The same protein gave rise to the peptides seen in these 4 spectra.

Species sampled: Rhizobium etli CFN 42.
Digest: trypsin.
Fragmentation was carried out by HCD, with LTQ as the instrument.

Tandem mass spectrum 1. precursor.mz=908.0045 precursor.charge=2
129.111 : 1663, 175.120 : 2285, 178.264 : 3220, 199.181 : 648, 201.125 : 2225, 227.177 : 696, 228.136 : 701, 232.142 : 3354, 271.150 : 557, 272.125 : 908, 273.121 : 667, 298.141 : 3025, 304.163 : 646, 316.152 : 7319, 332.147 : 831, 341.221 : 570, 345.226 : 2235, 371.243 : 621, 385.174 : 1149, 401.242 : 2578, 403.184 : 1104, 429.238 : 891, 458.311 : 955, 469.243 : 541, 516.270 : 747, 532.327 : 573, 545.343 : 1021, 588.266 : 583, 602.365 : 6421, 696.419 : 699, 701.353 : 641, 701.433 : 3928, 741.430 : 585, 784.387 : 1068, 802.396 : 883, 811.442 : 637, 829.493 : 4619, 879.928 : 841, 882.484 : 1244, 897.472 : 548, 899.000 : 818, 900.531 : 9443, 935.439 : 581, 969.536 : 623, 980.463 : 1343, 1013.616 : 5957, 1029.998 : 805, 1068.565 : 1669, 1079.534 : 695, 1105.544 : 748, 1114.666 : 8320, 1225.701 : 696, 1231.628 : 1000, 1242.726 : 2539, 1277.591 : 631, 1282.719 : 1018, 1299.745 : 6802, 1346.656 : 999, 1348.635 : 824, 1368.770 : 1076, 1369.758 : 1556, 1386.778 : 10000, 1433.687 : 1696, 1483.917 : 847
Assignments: y_1 at 175.120 | y_2 at 232.142 | y_3 at 345.226 | y_4 at 458.311 | y_5 at 545.343 | y_6 at 602.365 | y_7 at 701.433 | y_8 at 829.493 | y_9 at 900.531 | y_10 at 1013.616 | y_11 at 1114.666 | y_12 at 1242.726 | y_13 at 1299.745 | y_14 at 1386.778 | b_2 at 201.125 | b_3 at 316.152 | b_4 at 429.238 | b_5 at 516.270 | b_7 at 701.353 | b_8 at 802.396 | y_12-NH3 at 1225.701 | y_13-NH3 at 1282.719 | y_14-H2O at 1368.770 | y_14-NH3 at 1369.758 | y_15-H2O(2+) at 741.430 | b_3-H2O at 298.141 | b_8-H2O at 784.387 | b_9-H2O at 897.472 | a_4 at 401.242 | precursor-H2O(2+) at 899.000 | internal QV at 228.136 | internal SGQ at 273.121 | internal SDIS at 403.184
Potential peptides:
1. LSDISGQTLAQVGSIIGR (confidence 99%)
Apparently also in the isolation window: LLLNIVVGGSPAELAGDGIHLEHDER (3+), giving b_2 at 227.177 | y_2 at 304.163 | y_7 at 935.439 | y_9 at 1105.544 | y_11 at 1277.591 | y_12 at 1348.635

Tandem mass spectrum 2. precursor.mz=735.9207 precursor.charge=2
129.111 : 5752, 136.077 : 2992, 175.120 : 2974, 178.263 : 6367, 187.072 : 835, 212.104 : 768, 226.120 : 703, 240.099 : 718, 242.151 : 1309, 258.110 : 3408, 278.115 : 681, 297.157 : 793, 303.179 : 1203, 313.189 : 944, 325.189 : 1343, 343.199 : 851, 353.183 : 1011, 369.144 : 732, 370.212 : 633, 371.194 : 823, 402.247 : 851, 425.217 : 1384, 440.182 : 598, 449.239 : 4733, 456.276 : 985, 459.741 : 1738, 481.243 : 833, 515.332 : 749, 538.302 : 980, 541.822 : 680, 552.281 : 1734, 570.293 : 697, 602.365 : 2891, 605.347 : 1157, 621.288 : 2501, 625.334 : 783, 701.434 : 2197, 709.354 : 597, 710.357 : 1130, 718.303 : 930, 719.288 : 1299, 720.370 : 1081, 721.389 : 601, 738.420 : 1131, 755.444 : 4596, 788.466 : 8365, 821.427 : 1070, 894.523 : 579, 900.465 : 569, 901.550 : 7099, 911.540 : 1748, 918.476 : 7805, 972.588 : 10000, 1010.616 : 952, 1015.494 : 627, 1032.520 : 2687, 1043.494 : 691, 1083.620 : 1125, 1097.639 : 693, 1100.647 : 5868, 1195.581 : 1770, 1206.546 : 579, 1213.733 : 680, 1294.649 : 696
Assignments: y_1 at 175.120 | y_2 at 303.179 | y_3 at 402.247 | y_4 at 515.332 | y_5 at 602.365 | y_6 at 701.434 | y_7 at 788.466 | y_8 at 901.550 | y_9 at 972.588 | y_10 at 1100.647 | y_11 at 1213.733 | b_2 at 187.072 | b_3 at 258.110 | b_4 at 371.194 | b_6 at 570.293 | y_10-NH3 at 1083.620 | y_10-H2O(2+) at 541.822 | b_3-H2O at 240.099 | b_4-H2O at 353.183 | b_5-H2O at 481.243 | b_6-H2O at 552.281 | a_4 at 343.199 | internal LQ at 242.151 | internal ALQ at 313.189 | internal GALQ at 370.212
Potential peptides:
1. EGALQALSVSLVQR (confidence 99%)

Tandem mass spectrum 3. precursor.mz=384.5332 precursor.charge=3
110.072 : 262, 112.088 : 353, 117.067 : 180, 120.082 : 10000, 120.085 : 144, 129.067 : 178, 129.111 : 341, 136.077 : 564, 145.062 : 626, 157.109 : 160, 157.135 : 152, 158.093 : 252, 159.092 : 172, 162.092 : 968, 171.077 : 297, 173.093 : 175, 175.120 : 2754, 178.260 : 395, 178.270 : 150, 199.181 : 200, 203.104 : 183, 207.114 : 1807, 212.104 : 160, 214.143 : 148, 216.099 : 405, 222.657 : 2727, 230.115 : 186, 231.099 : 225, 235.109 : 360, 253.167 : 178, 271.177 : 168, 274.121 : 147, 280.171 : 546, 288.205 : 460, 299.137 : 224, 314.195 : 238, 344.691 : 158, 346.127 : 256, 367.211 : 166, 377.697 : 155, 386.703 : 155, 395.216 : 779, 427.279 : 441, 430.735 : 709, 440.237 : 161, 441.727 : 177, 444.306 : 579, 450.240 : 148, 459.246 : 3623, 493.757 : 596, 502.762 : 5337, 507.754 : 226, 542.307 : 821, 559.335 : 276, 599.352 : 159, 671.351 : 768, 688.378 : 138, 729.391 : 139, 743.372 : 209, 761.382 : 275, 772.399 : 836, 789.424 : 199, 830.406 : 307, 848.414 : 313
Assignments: y_1 at 175.120 | y_3 at 444.306 | y_3(2+) at 222.657 | y_4 at 559.335 | y_4(2+) at 280.171 | y_5 at 688.378 | y_5(2+) at 344.691 | y_6 at 789.424 | y_6(2+) at 395.216 | y_7(2+) at 430.735 | y_8(2+) at 459.246 | y_9(2+) at 502.762 | b_2 at 235.109 | y_1-H2O at 157.109 | y_1-NH3 at 158.093 | y_2-NH3 at 314.195 | y_3-NH3 at 427.279 | y_3-NH3(2+) at 214.143 | y_4-NH3 at 542.307 | y_5-NH3 at 671.351 | y_6-NH3 at 772.399 | y_6-NH3(2+) at 386.703 | y_8-H2O(2+) at 450.240 | y_9-H2O(2+) at 493.757 | b_3-H2O at 274.121 | a_2 at 207.114 | internal SG-CO at 117.067 | internal GA at 129.067 | internal SG at 145.062 | internal AT at 173.093 | internal TE-CO at 203.104 | internal GAT-H2O at 212.104 | internal SGA at 216.099 | internal GAT at 230.115 | internal TE at 231.099 | internal TED at 346.127 | R-NH3 immonium at 112.088 | F immonium at 120.082
Potential peptides:
1. FSGATEDIRR (confidence 99%)

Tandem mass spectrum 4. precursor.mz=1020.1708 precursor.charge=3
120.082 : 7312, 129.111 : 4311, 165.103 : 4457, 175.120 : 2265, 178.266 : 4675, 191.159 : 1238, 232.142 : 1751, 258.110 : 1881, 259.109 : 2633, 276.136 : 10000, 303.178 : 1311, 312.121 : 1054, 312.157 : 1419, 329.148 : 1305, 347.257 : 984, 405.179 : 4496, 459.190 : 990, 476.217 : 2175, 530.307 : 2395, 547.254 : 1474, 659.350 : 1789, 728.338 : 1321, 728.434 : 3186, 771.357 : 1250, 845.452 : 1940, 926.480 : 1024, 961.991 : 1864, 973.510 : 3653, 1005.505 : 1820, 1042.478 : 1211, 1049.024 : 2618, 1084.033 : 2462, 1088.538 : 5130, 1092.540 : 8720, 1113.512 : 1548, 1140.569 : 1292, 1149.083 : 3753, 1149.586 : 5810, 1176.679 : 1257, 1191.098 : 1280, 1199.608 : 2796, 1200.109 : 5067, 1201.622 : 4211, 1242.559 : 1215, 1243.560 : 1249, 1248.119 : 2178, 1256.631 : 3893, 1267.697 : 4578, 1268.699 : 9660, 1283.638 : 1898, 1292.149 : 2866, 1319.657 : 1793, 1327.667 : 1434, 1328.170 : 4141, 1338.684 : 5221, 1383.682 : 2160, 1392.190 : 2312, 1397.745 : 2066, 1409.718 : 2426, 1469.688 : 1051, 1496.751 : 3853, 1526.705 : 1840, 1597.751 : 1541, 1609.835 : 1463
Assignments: y_1 at 175.120 | y_2 at 232.142 | y_3 at 303.178 | y_5 at 530.307 | y_6 at 659.350 | y_8 at 845.452 | y_9 at 973.510 | y_10 at 1088.538 | y_11 at 1201.622 | y_12 at 1338.684 | y_13 at 1409.718 | y_14 at 1496.751 | y_15 at 1609.835 | y_17(2+) at 926.480 | y_18(2+) at 961.991 | y_19(2+) at 1005.505 | y_20(2+) at 1049.024 | y_21(2+) at 1092.540 | y_22(2+) at 1149.083 | y_23(2+) at 1199.608 | y_24(2+) at 1256.631 | y_25(2+) at 1292.149 | y_26(2+) at 1327.667 | y_27(2+) at 1392.190 | b_2 at 276.136 | b_3 at 405.179 | b_4 at 476.217 | b_5 at 547.254 | y_21-NH3(2+) at 1084.033 | y_22-NH3(2+) at 1140.569 | y_23-NH3(2+) at 1191.098 | y_24-NH3(2+) at 1248.119 | y_25-NH3(2+) at 1283.638 | y_27-NH3(2+) at 1383.682 | b_2-NH3 at 259.109 | b_4-NH3 at 459.190 | internal QE at 258.110 | internal QEA at 329.148 | F immonium at 120.082 | y_22(2+) iso1 at 1149.586 | y_23(2+) iso1 at 1200.109 | y_26(2+) iso1 at 1328.170
Potential peptides:
1. FQEAANTISSSAQNLSAHLDQSVENLAGR (confidence 99%)

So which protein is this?
Hypothetical conserved protein (RHE_CH02340, Q2K7R6).